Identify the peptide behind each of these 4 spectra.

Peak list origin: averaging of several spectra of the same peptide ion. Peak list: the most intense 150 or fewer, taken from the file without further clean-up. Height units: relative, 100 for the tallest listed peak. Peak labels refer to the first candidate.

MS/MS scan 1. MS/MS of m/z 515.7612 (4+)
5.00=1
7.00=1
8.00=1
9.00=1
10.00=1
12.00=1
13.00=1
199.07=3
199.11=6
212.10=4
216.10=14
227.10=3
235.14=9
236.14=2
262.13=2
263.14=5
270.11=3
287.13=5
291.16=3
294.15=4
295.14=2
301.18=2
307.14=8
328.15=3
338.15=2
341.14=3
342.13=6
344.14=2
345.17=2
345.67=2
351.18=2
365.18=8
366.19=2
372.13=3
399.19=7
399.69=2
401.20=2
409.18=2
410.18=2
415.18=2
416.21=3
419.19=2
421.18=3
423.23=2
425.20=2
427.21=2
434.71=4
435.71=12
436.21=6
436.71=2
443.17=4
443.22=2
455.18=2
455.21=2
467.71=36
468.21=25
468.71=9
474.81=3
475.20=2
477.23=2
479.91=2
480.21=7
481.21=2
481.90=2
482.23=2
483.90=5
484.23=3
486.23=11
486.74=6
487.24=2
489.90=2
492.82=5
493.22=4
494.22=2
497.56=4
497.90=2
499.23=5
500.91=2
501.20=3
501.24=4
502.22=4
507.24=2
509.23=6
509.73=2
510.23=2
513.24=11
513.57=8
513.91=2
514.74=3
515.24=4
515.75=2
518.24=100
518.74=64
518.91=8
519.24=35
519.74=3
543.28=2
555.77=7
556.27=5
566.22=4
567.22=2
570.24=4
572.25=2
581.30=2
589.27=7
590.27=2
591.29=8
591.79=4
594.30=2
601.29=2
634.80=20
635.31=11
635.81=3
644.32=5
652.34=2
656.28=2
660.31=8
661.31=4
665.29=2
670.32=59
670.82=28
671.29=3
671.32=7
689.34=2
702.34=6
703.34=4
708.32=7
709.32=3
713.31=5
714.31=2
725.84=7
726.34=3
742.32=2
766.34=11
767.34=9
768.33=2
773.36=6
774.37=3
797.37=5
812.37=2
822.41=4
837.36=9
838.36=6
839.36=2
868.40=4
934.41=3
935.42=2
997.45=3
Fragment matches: y(4) (518.24) | y(13)²⁺ (670.32) | y(4) 13C (519.24) | y(13)²⁺ 13C (670.82) | y(12)²⁺ (634.80) | y(12)²⁺ 13C (635.31) | y(2) (307.14) | y(6) (660.31) | y(11)²⁺ (591.29) | y(14)-NH3²⁺ (725.84) | y(5) (589.27) | y(7)²⁺ (399.19) | y(13)²⁺ 13C2 (671.32) | y(10)²⁺ (555.77) | y(10)²⁺ 13C (556.27) | y(7) (797.37) | y(9)²⁺ (499.23) | internal-QAS (287.13) | internal-PN (212.10) | y(6) 13C (661.31) | y(8) (868.40) | y(11)²⁺ 13C (591.79) | y(8)²⁺ (434.71) | internal-APNC[Carbamidomethyl] (443.17) | y(14)-NH3²⁺ 13C (726.34) | y(9) (997.45) | y(3) (421.18) | y(12)²⁺ 13C2 (635.81) | internal-PNC[Carbamidomethyl] (372.13) | y(7)²⁺ 13C (399.69) | y(14)³⁺ (489.90) | y(5) 13C (590.27) | internal-EAH (338.15) | internal-EAHA (409.18) | internal-AHAA (351.18) | y(5)²⁺ (295.14) | internal-SALE (401.20) | y(5)-NH3 (572.25)
Best match: SIYKTQASALEAHAAPNC[Carbamidomethyl]K (confident)
Chemical formula: C88H142N26O29S
Theoretical neutral mass: 2059.0157 Da

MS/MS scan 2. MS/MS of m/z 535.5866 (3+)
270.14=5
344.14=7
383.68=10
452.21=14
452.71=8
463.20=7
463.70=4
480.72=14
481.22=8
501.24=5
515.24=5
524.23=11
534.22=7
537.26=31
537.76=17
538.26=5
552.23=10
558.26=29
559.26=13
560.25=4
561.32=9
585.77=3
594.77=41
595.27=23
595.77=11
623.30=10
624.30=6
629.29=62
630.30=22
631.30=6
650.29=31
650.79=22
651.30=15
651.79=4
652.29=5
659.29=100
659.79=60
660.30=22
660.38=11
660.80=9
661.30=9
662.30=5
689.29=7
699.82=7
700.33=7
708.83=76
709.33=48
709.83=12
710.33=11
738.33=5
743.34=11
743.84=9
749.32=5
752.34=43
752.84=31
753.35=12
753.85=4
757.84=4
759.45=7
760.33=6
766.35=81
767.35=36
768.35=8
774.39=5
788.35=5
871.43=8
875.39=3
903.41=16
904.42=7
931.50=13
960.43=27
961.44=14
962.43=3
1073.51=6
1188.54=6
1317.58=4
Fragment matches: y(11)²⁺ (659.29) | y(6) (766.35) | y(12)²⁺ (708.83) | y(5) (629.29) | y(11)²⁺ 13C (659.79) | y(12)²⁺ 13C (709.33) | y(13)²⁺ (752.34) | y(10)²⁺ (594.77) | y(6) 13C (767.35) | y(13)²⁺ 13C (752.84) | y(11)-H2O²⁺ (650.29) | y(9)²⁺ (537.26) | y(4) (558.26) | y(8) (960.43) | y(10)²⁺ 13C (595.27) | y(11)-H2O²⁺ 13C (650.79) | y(11)²⁺ 13C2 (660.30) | y(5) 13C (630.30) | y(9)²⁺ 13C (537.76) | y(7) (903.41) | y(11)-H2O²⁺ 13C2 (651.30) | y(8) 13C (961.44) | y(8)²⁺ (480.72) | y(7)²⁺ (452.21) | y(4) 13C (559.26) | y(13)²⁺ 13C2 (753.35) | y(12)²⁺ 13C2 (709.83) | y(10)²⁺ 13C2 (595.77) | b(10)²⁺ (524.23) | y(12)²⁺ 13C3 (710.33) | y(13)-H2O²⁺ (743.34) | y(6)²⁺ (383.68) | y(13)-H2O²⁺ 13C (743.84) | y(11)²⁺ 13C3 (660.80) | y(8)²⁺ 13C (481.22) | y(6) 13C2 (768.35) | y(7)²⁺ 13C (452.71) | y(12)-H2O²⁺ 13C (700.33) | y(12)-H2O²⁺ (699.82) | internal-VED (344.14) | y(7) 13C (904.42) | y(9) (1073.51) | y(10) (1188.54) | y(5) 13C2 (631.30) | y(3) (501.24) | y(6)-NH3 (749.32) | b(10)-H2O²⁺ (515.24) | y(9)²⁺ 13C2 (538.26) | b(3)-H2O (270.14) | y(11)-H2O²⁺ 13C3 (651.79) | y(13)²⁺ 13C3 (753.85) | y(11) (1317.58) | y(8) 13C2 (962.43) | y(10)-H2O²⁺ (585.77)
Best match: TSVEDLGHHAGYYR (confident)
Chemical formula: C70H101N21O23
Theoretical neutral mass: 1603.7379 Da

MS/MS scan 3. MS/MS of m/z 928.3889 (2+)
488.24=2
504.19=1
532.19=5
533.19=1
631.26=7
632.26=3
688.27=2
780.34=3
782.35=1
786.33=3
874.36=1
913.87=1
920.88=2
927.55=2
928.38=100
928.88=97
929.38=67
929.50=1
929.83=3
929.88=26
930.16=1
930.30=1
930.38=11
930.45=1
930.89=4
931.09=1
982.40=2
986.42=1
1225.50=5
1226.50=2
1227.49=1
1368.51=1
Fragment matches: prec²⁺ (928.38) | prec²⁺ 13C (928.88) | prec²⁺ 13C2 (929.38) | prec²⁺ 13C3 (929.88) | b(5) (631.26) | y(10) (1225.50) | b(4) (532.19) | b(5) 13C (632.26) | y(6) (780.34) | y(10) 13C (1226.50) | y(8) (982.40) | y(4) (488.24) | a(4) (504.19) | b(4) 13C (533.19) | y(10) 13C2 (1227.49) | b(7) (874.36) | b(11) (1368.51)
Best match: SC[Carbamidomethyl]FHVGWSDYESPER (fairly confident)
Chemical formula: C81H110N22O27S
Theoretical neutral mass: 1854.7631 Da

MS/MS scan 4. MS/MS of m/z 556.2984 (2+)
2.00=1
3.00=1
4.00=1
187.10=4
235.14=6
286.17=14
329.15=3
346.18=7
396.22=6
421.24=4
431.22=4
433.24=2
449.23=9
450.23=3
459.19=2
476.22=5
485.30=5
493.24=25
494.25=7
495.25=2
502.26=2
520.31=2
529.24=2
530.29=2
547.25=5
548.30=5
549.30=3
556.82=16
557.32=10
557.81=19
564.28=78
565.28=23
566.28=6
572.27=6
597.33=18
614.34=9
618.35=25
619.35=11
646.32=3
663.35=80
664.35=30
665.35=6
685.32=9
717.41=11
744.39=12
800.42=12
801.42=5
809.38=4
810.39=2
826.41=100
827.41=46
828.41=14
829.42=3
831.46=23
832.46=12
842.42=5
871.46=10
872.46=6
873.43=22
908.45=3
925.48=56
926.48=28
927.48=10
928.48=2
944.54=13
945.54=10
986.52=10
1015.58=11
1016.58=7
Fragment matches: y(7) (826.41) | y(6) (663.35) | y(5) (564.28) | y(8) (925.48) | y(7) 13C (827.41) | y(6) 13C (664.35) | y(8) 13C (926.48) | y(4) (493.24) | y(5) 13C (565.28) | b(3) (286.17) | y(7) 13C2 (828.41) | y(8) 13C2 (927.48) | b(4) (449.23) | y(3) (346.18) | y(4) 13C (494.25) | y(6) 13C2 (665.35) | y(5) 13C2 (566.28) | y(5)-NH3 (547.25) | b(5) (548.30) | y(4)-NH3 (476.22) | a(4) (421.24) | y(7)-NH3 (809.38) | b(2) (187.10) | b(4)-H2O (431.22) | y(6)-NH3 (646.32) | b(5) 13C (549.30) | b(4) 13C (450.23) | y(3)-NH3 (329.15) | y(8)-NH3 (908.45) | y(7) 13C3 (829.42) | y(7)-NH3 13C (810.39) | b(5)-H2O (530.29) | y(8) 13C3 (928.48) | a(5) (520.31) | internal-VYVA (433.24) | y(4) 13C2 (495.25)
Best match: SVVYVAFGNR (confident)
Chemical formula: C51H78N14O14
Theoretical neutral mass: 1110.5822 Da

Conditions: The sample is from Zea mays. The peptide ions were fragmented by CID.